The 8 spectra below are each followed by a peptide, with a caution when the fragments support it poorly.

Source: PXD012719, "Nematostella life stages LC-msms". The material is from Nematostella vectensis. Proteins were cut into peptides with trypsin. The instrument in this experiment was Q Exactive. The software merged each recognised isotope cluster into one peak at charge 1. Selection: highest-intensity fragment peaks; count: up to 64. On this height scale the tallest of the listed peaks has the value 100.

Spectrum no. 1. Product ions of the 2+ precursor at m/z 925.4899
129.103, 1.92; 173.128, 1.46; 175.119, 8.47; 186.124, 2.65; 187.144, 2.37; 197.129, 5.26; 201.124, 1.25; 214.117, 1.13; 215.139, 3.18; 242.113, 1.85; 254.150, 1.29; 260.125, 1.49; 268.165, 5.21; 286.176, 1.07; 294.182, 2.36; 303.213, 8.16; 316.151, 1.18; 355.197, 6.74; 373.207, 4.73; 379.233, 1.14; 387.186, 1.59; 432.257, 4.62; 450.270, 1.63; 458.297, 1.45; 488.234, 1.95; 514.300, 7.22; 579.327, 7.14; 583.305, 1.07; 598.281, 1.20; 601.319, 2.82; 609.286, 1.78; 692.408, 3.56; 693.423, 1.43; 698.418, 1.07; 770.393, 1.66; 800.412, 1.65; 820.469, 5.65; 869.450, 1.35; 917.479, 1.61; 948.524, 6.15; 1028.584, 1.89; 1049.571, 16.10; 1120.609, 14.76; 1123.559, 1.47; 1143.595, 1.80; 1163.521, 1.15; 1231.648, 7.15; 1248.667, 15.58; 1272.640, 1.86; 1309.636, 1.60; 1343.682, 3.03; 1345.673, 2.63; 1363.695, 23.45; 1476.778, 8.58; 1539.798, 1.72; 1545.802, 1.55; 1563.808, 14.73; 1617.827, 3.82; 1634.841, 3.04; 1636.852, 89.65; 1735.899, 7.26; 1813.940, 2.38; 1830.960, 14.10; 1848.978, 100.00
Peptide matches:
1. ITASLDQATQQLFEKR as its M+1 isotope - probable, 90%
Formula: C80H133N23O27
Bonds covered: 15 of 15
Species: Nematostella vectensis
Residues the ladder does not order: none
Peak assignments:
129.103, 1.92 <none>; 173.128, 1.46 <int(SL-CO)>; 175.119, 8.47 <y1>; 186.124, 2.65 <none>; 187.144, 2.37 <a2>; 197.129, 5.26 <b2-H2O>; 201.124, 1.25 <int(SL)>; 214.117, 1.13 <none>; 215.139, 3.18 <b2>; 242.113, 1.85 <int(TAS-H2O)>; 254.150, 1.29 <none>; 260.125, 1.49 <int(TAS)>; 268.165, 5.21 <b3-H2O>; 286.176, 1.07 <b3>; 294.182, 2.36 <none>; 303.213, 8.16 <y2>; 316.151, 1.18 <int(SLD)>; 355.197, 6.74 <b4-H2O>; 373.207, 4.73 <b4>; 379.233, 1.14 <none>; 387.186, 1.59 <int(ASLD)>; 432.257, 4.62 <y3>; 450.270, 1.63 <none>; 458.297, 1.45 <none>; 488.234, 1.95 <none>; 514.300, 7.22 <none>; 579.327, 7.14 <y4>; 583.305, 1.07 <b6-H2O>; 598.281, 1.20 <none>; 601.319, 2.82 <b6>; 609.286, 1.78 <none>; 692.408, 3.56 <y5>; 693.423, 1.43 <none>; 698.418, 1.07 <none>; 770.393, 1.66 <none>; 800.412, 1.65 <b8>; 820.469, 5.65 <y6>; 869.450, 1.35 <none>; 917.479, 1.61 <none>; 948.524, 6.15 <y7>; 1028.584, 1.89 <none>; 1049.571, 16.10 <y8>; 1120.609, 14.76 <y9>; 1123.559, 1.47 <none>; 1143.595, 1.80 <none>; 1163.521, 1.15 <none>; 1231.648, 7.15 <y10-NH3>; 1248.667, 15.58 <y10>; 1272.640, 1.86 <none>; 1309.636, 1.60 <none>; 1343.682, 3.03 <none>; 1345.673, 2.63 <y11-H2O>; 1363.695, 23.45 <y11>; 1476.778, 8.58 <y12>; 1539.798, 1.72 <none>; 1545.802, 1.55 <y13-H2O>; 1563.808, 14.73 <y13>; 1617.827, 3.82 <y14-NH3>; 1634.841, 3.04 <y14>; 1636.852, 89.65 <none>; 1735.899, 7.26 <y15>; 1813.940, 2.38 <none>; 1830.960, 14.10 <none>; 1848.978, 100.00 <parent>

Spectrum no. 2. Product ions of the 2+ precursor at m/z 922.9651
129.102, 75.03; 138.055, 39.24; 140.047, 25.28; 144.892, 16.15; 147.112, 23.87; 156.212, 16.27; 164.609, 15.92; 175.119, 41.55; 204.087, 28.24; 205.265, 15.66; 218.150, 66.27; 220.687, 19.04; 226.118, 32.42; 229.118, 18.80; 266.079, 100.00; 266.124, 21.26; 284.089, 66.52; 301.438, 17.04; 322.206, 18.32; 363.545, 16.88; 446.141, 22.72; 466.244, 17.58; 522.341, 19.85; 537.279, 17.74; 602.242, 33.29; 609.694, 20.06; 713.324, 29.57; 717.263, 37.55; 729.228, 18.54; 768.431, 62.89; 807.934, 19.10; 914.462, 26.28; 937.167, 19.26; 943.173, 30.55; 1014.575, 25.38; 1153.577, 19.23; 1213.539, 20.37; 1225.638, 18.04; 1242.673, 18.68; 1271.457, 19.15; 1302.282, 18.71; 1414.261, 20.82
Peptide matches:
1. DDNKEDIFVHQTAIAK as its M+1 isotope - probable, 90%
Formula: C80H126N22O28
Bonds covered: 7 of 15
Species: Nematostella vectensis
Residues the ladder does not order: D1-E5, F8-V9, Q11-I14
Peak assignments:
129.102, 75.03 <y1-H2O>; 138.055, 39.24 <none>; 140.047, 25.28 <none>; 144.892, 16.15 <none>; 147.112, 23.87 <y1>; 156.212, 16.27 <none>; 164.609, 15.92 <none>; 175.119, 41.55 <none>; 204.087, 28.24 <none>; 205.265, 15.66 <none>; 218.150, 66.27 <y2>; 220.687, 19.04 <none>; 226.118, 32.42 <none>; 229.118, 18.80 <none>; 266.079, 100.00 <none>; 266.124, 21.26 <none>; 284.089, 66.52 <none>; 301.438, 17.04 <none>; 322.206, 18.32 <none>; 363.545, 16.88 <none>; 446.141, 22.72 <none>; 466.244, 17.58 <none>; 522.341, 19.85 <none>; 537.279, 17.74 <none>; 602.242, 33.29 <b5>; 609.694, 20.06 <none>; 713.324, 29.57 <none>; 717.263, 37.55 <b6>; 729.228, 18.54 <none>; 768.431, 62.89 <y7>; 807.934, 19.10 <none>; 914.462, 26.28 <none>; 937.167, 19.26 <none>; 943.173, 30.55 <none>; 1014.575, 25.38 <y9>; 1153.577, 19.23 <none>; 1213.539, 20.37 <b10>; 1225.638, 18.04 <y11-NH3>; 1242.673, 18.68 <y11>; 1271.457, 19.15 <none>; 1302.282, 18.71 <none>; 1414.261, 20.82 <none>

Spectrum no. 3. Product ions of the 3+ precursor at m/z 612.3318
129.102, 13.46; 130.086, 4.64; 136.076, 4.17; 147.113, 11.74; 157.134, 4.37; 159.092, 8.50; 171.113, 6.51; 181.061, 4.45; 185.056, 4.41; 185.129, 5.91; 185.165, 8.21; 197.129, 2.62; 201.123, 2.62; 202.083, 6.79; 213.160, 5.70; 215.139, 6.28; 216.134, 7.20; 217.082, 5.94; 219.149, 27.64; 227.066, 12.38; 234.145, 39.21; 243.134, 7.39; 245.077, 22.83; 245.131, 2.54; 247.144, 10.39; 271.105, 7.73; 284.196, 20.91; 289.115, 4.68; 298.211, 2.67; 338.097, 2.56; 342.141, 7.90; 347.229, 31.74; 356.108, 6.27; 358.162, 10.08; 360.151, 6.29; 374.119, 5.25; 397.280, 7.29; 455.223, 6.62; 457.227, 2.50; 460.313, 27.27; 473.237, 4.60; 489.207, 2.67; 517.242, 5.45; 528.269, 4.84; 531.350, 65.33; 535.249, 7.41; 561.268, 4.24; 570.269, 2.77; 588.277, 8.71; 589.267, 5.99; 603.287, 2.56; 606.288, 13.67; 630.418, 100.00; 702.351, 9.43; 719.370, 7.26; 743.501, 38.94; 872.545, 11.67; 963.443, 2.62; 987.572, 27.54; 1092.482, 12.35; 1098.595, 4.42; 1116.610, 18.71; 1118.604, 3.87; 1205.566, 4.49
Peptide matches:
1. FVSNSAIEDEIVALLSK - likely, 75%
Peak assignments:
129.102, 13.46 <y1-H2O>; 130.086, 4.64 <y1-NH3>; 136.076, 4.17 <none>; 147.113, 11.74 <y1>; 157.134, 4.37 <int(AI-CO)>; 159.092, 8.50 <none>; 171.113, 6.51 <int(VA)>; 181.061, 4.45 <none>; 185.056, 4.41 <none>; 185.129, 5.91 <int(AI)>; 185.165, 8.21 <int(IV-CO)>; 197.129, 2.62 <none>; 201.123, 2.62 <int(LS)>; 202.083, 6.79 <int(SN)>; 213.160, 5.70 <int(IV)>; 215.139, 6.28 <int(IE-CO)>; 216.134, 7.20 <y2-H2O>; 217.082, 5.94 <int(ED-CO)>; 219.149, 27.64 <a2>; 227.066, 12.38 <int(ED-H2O)>; 234.145, 39.21 <y2>; 243.134, 7.39 <int(IE)>; 245.077, 22.83 <int(ED)>; 245.131, 2.54 <none>; 247.144, 10.39 <b2>; 271.105, 7.73 <int(SNS-H2O)>; 284.196, 20.91 <int(IVA)>; 289.115, 4.68 <int(SNS)>; 298.211, 2.67 <int(ALL)>; 338.097, 2.56 <none>; 342.141, 7.90 <none>; 347.229, 31.74 <y3>; 356.108, 6.27 <int(EDE-H2O)>; 358.162, 10.08 <int(IED)>; 360.151, 6.29 <int(SNSA)>; 374.119, 5.25 <int(EDE)>; 397.280, 7.29 <int(IVAL)>; 455.223, 6.62 <none>; 457.227, 2.50 <int(DEIV)>; 460.313, 27.27 <y4>; 473.237, 4.60 <none>; 489.207, 2.67 <none>; 517.242, 5.45 <b5-H2O>; 528.269, 4.84 <none>; 531.350, 65.33 <y5>; 535.249, 7.41 <b5>; 561.268, 4.24 <none>; 570.269, 2.77 <none>; 588.277, 8.71 <b6-H2O>; 589.267, 5.99 <b6-NH3>; 603.287, 2.56 <none>; 606.288, 13.67 <b6>; 630.418, 100.00 <y6>; 702.351, 9.43 <b7-NH3>; 719.370, 7.26 <b7>; 743.501, 38.94 <y7>; 872.545, 11.67 <y8>; 963.443, 2.62 <b9>; 987.572, 27.54 <y9>; 1092.482, 12.35 <b10>; 1098.595, 4.42 <y10-H2O>; 1116.610, 18.71 <y10>; 1118.604, 3.87 <none>; 1205.566, 4.49 <b11>

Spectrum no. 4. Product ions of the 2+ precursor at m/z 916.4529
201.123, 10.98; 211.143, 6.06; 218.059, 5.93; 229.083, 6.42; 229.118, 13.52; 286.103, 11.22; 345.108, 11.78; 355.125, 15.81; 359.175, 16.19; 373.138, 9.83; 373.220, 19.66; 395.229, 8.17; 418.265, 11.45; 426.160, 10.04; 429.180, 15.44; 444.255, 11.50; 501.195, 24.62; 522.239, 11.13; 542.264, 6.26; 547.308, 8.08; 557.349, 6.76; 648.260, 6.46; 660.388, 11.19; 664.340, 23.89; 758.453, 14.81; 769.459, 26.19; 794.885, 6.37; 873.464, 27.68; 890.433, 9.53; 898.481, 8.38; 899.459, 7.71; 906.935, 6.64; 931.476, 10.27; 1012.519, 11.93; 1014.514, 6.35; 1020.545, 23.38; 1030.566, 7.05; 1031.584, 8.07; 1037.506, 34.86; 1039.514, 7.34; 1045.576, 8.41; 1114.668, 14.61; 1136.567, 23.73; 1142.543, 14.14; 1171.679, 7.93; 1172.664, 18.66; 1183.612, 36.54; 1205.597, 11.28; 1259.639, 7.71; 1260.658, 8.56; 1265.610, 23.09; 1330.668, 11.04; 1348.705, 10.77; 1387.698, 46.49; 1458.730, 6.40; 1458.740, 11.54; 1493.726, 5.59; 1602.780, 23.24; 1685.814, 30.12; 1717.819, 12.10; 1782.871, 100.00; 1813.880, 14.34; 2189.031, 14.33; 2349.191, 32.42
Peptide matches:
1. DNDADQGPYALILAPTR as its M+2 isotope - possible, 55%
2. DNDADQ(+0.98)GPYALILAPTR as its M+1 isotope - unlikely, 15%
A deamidated peptide is hard to tell from a heavier isotope of the unmodified one.
Peak assignments, taking the likeliest candidate:
201.123, 10.98 <none>; 211.143, 6.06 <none>; 218.059, 5.93 <none>; 229.083, 6.42 <none>; 229.118, 13.52 <none>; 286.103, 11.22 <none>; 345.108, 11.78 <b3>; 355.125, 15.81 <none>; 359.175, 16.19 <none>; 373.138, 9.83 <none>; 373.220, 19.66 <y3>; 395.229, 8.17 <none>; 418.265, 11.45 <none>; 426.160, 10.04 <none>; 429.180, 15.44 <none>; 444.255, 11.50 <y4>; 501.195, 24.62 <none>; 522.239, 11.13 <none>; 542.264, 6.26 <none>; 547.308, 8.08 <none>; 557.349, 6.76 <y5>; 648.260, 6.46 <none>; 660.388, 11.19 <none>; 664.340, 23.89 <none>; 758.453, 14.81 <none>; 769.459, 26.19 <none>; 794.885, 6.37 <none>; 873.464, 27.68 <none>; 890.433, 9.53 <none>; 898.481, 8.38 <none>; 899.459, 7.71 <none>; 906.935, 6.64 <parent-NH3 2+>; 931.476, 10.27 <none>; 1012.519, 11.93 <none>; 1014.514, 6.35 <none>; 1020.545, 23.38 <none>; 1030.566, 7.05 <none>; 1031.584, 8.07 <none>; 1037.506, 34.86 <none>; 1039.514, 7.34 <none>; 1045.576, 8.41 <none>; 1114.668, 14.61 <y10>; 1136.567, 23.73 <none>; 1142.543, 14.14 <none>; 1171.679, 7.93 <y11>; 1172.664, 18.66 <none>; 1183.612, 36.54 <none>; 1205.597, 11.28 <none>; 1259.639, 7.71 <none>; 1260.658, 8.56 <none>; 1265.610, 23.09 <none>; 1330.668, 11.04 <none>; 1348.705, 10.77 <none>; 1387.698, 46.49 <none>; 1458.730, 6.40 <none>; 1458.740, 11.54 <none>; 1493.726, 5.59 <none>; 1602.780, 23.24 <none>; 1685.814, 30.12 <none>; 1717.819, 12.10 <none>; 1782.871, 100.00 <none>; 1813.880, 14.34 <none>; 2189.031, 14.33 <none>; 2349.191, 32.42 <none>

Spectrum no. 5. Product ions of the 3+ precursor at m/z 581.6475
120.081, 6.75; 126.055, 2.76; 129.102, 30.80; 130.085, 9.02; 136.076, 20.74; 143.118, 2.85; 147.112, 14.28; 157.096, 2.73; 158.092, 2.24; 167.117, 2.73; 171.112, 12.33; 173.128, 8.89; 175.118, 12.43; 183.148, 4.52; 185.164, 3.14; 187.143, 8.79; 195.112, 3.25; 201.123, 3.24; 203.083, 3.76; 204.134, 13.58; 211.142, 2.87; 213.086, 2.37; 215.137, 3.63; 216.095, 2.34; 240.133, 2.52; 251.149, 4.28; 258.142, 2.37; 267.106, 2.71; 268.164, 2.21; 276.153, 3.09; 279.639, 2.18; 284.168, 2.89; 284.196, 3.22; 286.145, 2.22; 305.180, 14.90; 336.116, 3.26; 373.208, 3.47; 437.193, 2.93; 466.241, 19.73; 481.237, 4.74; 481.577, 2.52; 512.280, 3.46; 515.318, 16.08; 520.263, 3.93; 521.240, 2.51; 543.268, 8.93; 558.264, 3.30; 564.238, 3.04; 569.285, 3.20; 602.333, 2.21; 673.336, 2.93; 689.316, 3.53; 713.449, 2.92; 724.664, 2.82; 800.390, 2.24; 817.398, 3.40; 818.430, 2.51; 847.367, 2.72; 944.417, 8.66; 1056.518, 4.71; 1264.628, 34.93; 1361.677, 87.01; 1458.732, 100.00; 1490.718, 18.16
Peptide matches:
1. LGLPPPEHNNSAPLTGK as its M+1 isotope - confident, 99%
Formula: C77H124N22O24
Bonds covered: 8 of 16
Species: Nematostella vectensis
Residues the ladder does not order: L1-G2, P6-A12, P13-L14
Peak assignments:
120.081, 6.75 <none>; 126.055, 2.76 <none>; 129.102, 30.80 <y1-H2O>; 130.085, 9.02 <y1-NH3>; 136.076, 20.74 <none>; 143.118, 2.85 <a2>; 147.112, 14.28 <y1>; 157.096, 2.73 <none>; 158.092, 2.24 <none>; 167.117, 2.73 <int(PP-CO)>; 171.112, 12.33 <b2>; 173.128, 8.89 <none>; 175.118, 12.43 <none>; 183.148, 4.52 <int(LP-CO)>; 185.164, 3.14 <none>; 187.143, 8.79 <int(LT-CO)>; 195.112, 3.25 <int(PP)>; 201.123, 3.24 <y4-NH3 2+>; 203.083, 3.76 <none>; 204.134, 13.58 <y2>; 211.142, 2.87 <int(LP)>; 213.086, 2.37 <none>; 215.137, 3.63 <int(LT)>; 216.095, 2.34 <none>; 240.133, 2.52 <none>; 251.149, 4.28 <none>; 258.142, 2.37 <none>; 267.106, 2.71 <int(EH)>; 268.164, 2.21 <int(GLP)>; 276.153, 3.09 <none>; 279.639, 2.18 <none>; 284.168, 2.89 <none>; 284.196, 3.22 <b3>; 286.145, 2.22 <none>; 305.180, 14.90 <y3>; 336.116, 3.26 <none>; 373.208, 3.47 <none>; 437.193, 2.93 <none>; 466.241, 19.73 <none>; 481.237, 4.74 <none>; 481.577, 2.52 <none>; 512.280, 3.46 <none>; 515.318, 16.08 <y5>; 520.263, 3.93 <none>; 521.240, 2.51 <none>; 543.268, 8.93 <none>; 558.264, 3.30 <int(PPPEH)>; 564.238, 3.04 <none>; 569.285, 3.20 <none>; 602.333, 2.21 <none>; 673.336, 2.93 <none>; 689.316, 3.53 <none>; 713.449, 2.92 <none>; 724.664, 2.82 <none>; 800.390, 2.24 <none>; 817.398, 3.40 <none>; 818.430, 2.51 <none>; 847.367, 2.72 <none>; 944.417, 8.66 <none>; 1056.518, 4.71 <none>; 1264.628, 34.93 <y12>; 1361.677, 87.01 <y13>; 1458.732, 100.00 <y14>; 1490.718, 18.16 <none>

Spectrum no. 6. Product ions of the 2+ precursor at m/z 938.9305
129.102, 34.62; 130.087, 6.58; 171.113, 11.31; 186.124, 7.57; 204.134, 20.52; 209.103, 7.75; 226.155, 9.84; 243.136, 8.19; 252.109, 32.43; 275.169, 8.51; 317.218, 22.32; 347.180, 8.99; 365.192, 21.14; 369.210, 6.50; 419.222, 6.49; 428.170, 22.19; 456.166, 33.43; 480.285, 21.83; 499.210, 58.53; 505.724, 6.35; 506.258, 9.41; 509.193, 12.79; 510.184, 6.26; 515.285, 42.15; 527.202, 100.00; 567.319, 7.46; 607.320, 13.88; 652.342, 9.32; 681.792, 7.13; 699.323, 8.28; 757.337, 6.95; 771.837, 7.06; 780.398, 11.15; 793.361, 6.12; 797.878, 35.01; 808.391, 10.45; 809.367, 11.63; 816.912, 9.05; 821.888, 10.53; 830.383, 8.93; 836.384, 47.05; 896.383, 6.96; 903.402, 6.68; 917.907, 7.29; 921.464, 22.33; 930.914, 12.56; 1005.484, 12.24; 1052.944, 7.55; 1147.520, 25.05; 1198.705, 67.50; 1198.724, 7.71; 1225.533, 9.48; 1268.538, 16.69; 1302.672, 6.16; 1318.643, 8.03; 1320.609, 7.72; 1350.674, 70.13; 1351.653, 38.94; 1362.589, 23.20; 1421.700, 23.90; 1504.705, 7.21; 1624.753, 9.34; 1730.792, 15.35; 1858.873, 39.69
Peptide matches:
1. C(+57.02)GTHAPGWMVGAHPTVAQ - probable, 90%
Formula: C81H121N25O23S2
Bonds covered: 7 of 17
Residues the ladder does not order: C1-H4, P6-V10, G11-A12, P14-V16
Peak assignments:
129.102, 34.62 <none>; 130.087, 6.58 <none>; 171.113, 11.31 <none>; 186.124, 7.57 <none>; 204.134, 20.52 <none>; 209.103, 7.75 <none>; 226.155, 9.84 <none>; 243.136, 8.19 <none>; 252.109, 32.43 <none>; 275.169, 8.51 <none>; 317.218, 22.32 <none>; 347.180, 8.99 <none>; 365.192, 21.14 <int(VGAH)>; 369.210, 6.50 <none>; 419.222, 6.49 <none>; 428.170, 22.19 <a4>; 456.166, 33.43 <b4>; 480.285, 21.83 <none>; 499.210, 58.53 <a5>; 505.724, 6.35 <none>; 506.258, 9.41 <none>; 509.193, 12.79 <b5-H2O>; 510.184, 6.26 <none>; 515.285, 42.15 <y5>; 527.202, 100.00 <b5>; 567.319, 7.46 <none>; 607.320, 13.88 <none>; 652.342, 9.32 <y6>; 681.792, 7.13 <b13 2+>; 699.323, 8.28 <none>; 757.337, 6.95 <none>; 771.837, 7.06 <b15-H2O 2+>; 780.398, 11.15 <y8>; 793.361, 6.12 <none>; 797.878, 35.01 <none>; 808.391, 10.45 <none>; 809.367, 11.63 <none>; 816.912, 9.05 <none>; 821.888, 10.53 <y16-NH3 2+>; 830.383, 8.93 <b16 2+>; 836.384, 47.05 <none>; 896.383, 6.96 <none>; 903.402, 6.68 <none>; 917.907, 7.29 <none>; 921.464, 22.33 <none>; 930.914, 12.56 <none>; 1005.484, 12.24 <none>; 1052.944, 7.55 <none>; 1147.520, 25.05 <none>; 1198.705, 67.50 <none>; 1198.724, 7.71 <none>; 1225.533, 9.48 <b12>; 1268.538, 16.69 <none>; 1302.672, 6.16 <none>; 1318.643, 8.03 <none>; 1320.609, 7.72 <none>; 1350.674, 70.13 <y13>; 1351.653, 38.94 <none>; 1362.589, 23.20 <b13>; 1421.700, 23.90 <y14>; 1504.705, 7.21 <none>; 1624.753, 9.34 <none>; 1730.792, 15.35 <b17>; 1858.873, 39.69 <none>

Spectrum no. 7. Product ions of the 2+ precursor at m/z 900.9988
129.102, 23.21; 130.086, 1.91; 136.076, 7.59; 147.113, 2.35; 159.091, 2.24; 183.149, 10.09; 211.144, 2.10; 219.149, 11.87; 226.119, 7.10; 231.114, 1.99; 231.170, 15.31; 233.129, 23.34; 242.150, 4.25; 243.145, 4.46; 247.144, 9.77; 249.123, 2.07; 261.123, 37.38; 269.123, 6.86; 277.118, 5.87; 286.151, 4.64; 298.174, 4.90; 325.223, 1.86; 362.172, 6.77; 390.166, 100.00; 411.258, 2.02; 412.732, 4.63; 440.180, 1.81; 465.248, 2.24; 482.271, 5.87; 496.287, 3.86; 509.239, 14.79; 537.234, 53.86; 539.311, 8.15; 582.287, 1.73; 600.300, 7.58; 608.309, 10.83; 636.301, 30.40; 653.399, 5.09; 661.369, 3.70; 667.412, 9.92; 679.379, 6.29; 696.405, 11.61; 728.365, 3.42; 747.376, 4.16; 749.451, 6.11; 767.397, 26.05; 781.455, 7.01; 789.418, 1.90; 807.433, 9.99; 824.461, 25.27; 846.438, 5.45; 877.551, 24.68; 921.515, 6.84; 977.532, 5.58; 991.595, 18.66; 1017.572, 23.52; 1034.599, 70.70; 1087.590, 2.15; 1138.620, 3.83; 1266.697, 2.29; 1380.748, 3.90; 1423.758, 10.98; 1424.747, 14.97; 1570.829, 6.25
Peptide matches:
1. (+43.01)-NKPVTLQPIPYEFVI - likely, 65%
Peak assignments:
129.102, 23.21 <none>; 130.086, 1.91 <none>; 136.076, 7.59 <imm. Y>; 147.113, 2.35 <none>; 159.091, 2.24 <none>; 183.149, 10.09 <none>; 211.144, 2.10 <none>; 219.149, 11.87 <none>; 226.119, 7.10 <none>; 231.114, 1.99 <none>; 231.170, 15.31 <y2>; 233.129, 23.34 <none>; 242.150, 4.25 <none>; 243.145, 4.46 <none>; 247.144, 9.77 <none>; 249.123, 2.07 <none>; 261.123, 37.38 <none>; 269.123, 6.86 <b2-NH3>; 277.118, 5.87 <none>; 286.151, 4.64 <b2>; 298.174, 4.90 <int(PVT)>; 325.223, 1.86 <int(KPV)>; 362.172, 6.77 <none>; 390.166, 100.00 <int(PYE)>; 411.258, 2.02 <int(PVTL)>; 412.732, 4.63 <b7 2+>; 440.180, 1.81 <int(YEF)>; 465.248, 2.24 <b4-NH3>; 482.271, 5.87 <b4>; 496.287, 3.86 <none>; 509.239, 14.79 <none>; 537.234, 53.86 <int(PYEF)>; 539.311, 8.15 <none>; 582.287, 1.73 <none>; 600.300, 7.58 <int(PIPYE)>; 608.309, 10.83 <none>; 636.301, 30.40 <int(PYEFV)>; 653.399, 5.09 <none>; 661.369, 3.70 <none>; 667.412, 9.92 <none>; 679.379, 6.29 <b6-NH3>; 696.405, 11.61 <b6>; 728.365, 3.42 <none>; 747.376, 4.16 <int(PIPYEF)>; 749.451, 6.11 <none>; 767.397, 26.05 <y6>; 781.455, 7.01 <none>; 789.418, 1.90 <none>; 807.433, 9.99 <b7-NH3>; 824.461, 25.27 <b7>; 846.438, 5.45 <none>; 877.551, 24.68 <none>; 921.515, 6.84 <b8>; 977.532, 5.58 <y8>; 991.595, 18.66 <none>; 1017.572, 23.52 <b9-NH3>; 1034.599, 70.70 <b9>; 1087.590, 2.15 <y9-H2O>; 1138.620, 3.83 <none>; 1266.697, 2.29 <none>; 1380.748, 3.90 <none>; 1423.758, 10.98 <b12>; 1424.747, 14.97 <none>; 1570.829, 6.25 <b13>

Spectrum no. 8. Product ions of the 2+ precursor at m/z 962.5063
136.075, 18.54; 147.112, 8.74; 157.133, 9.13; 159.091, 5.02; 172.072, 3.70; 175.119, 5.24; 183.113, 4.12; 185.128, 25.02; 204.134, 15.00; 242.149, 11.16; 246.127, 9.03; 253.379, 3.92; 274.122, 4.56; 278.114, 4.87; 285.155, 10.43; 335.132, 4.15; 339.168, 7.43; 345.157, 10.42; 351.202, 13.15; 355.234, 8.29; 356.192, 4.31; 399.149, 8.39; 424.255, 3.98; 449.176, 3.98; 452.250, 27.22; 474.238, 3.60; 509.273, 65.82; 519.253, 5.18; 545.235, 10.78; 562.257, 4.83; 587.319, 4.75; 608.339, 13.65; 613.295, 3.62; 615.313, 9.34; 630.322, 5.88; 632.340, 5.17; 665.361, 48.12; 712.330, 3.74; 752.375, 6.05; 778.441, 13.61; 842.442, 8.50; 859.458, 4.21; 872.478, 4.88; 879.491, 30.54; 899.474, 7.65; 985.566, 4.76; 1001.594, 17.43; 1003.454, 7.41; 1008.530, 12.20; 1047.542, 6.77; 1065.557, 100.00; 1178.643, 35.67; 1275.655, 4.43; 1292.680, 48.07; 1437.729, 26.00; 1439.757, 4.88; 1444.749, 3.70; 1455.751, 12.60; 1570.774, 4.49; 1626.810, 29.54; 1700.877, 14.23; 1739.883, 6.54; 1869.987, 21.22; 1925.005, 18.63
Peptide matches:
1. LAIGNYNLGETLGVGTFGK - probable, 90%
Formula: C87H138N22O27
Bonds covered: 17 of 18
Species: Nematostella vectensis
Residues the ladder does not order: L1-A2
Peak assignments:
136.075, 18.54 <imm. Y>; 147.112, 8.74 <y1>; 157.133, 9.13 <a2>; 159.091, 5.02 <none>; 172.072, 3.70 <int(GN)>; 175.119, 5.24 <none>; 183.113, 4.12 <none>; 185.128, 25.02 <b2>; 204.134, 15.00 <y2>; 242.149, 11.16 <int(AIG)>; 246.127, 9.03 <none>; 253.379, 3.92 <none>; 274.122, 4.56 <none>; 278.114, 4.87 <int(NY)>; 285.155, 10.43 <int(IGN)>; 335.132, 4.15 <int(GNY)>; 339.168, 7.43 <none>; 345.157, 10.42 <none>; 351.202, 13.15 <y3>; 355.234, 8.29 <b4>; 356.192, 4.31 <int(AIGN)>; 399.149, 8.39 <none>; 424.255, 3.98 <none>; 449.176, 3.98 <int(GNYN)>; 452.250, 27.22 <y4>; 474.238, 3.60 <none>; 509.273, 65.82 <y5>; 519.253, 5.18 <none>; 545.235, 10.78 <none>; 562.257, 4.83 <none>; 587.319, 4.75 <none>; 608.339, 13.65 <y6>; 613.295, 3.62 <none>; 615.313, 9.34 <b6-NH3>; 630.322, 5.88 <none>; 632.340, 5.17 <b6>; 665.361, 48.12 <y7>; 712.330, 3.74 <none>; 752.375, 6.05 <none>; 778.441, 13.61 <y8>; 842.442, 8.50 <b8-NH3>; 859.458, 4.21 <b8>; 872.478, 4.88 <none>; 879.491, 30.54 <y9>; 899.474, 7.65 <none>; 985.566, 4.76 <none>; 1001.594, 17.43 <none>; 1003.454, 7.41 <none>; 1008.530, 12.20 <y10>; 1047.542, 6.77 <y11-H2O>; 1065.557, 100.00 <y11>; 1178.643, 35.67 <y12>; 1275.655, 4.43 <y13-NH3>; 1292.680, 48.07 <y13>; 1437.729, 26.00 <y14-H2O>; 1439.757, 4.88 <none>; 1444.749, 3.70 <none>; 1455.751, 12.60 <y14>; 1570.774, 4.49 <none>; 1626.810, 29.54 <y16>; 1700.877, 14.23 <none>; 1739.883, 6.54 <y17>; 1869.987, 21.22 <none>; 1925.005, 18.63 <none>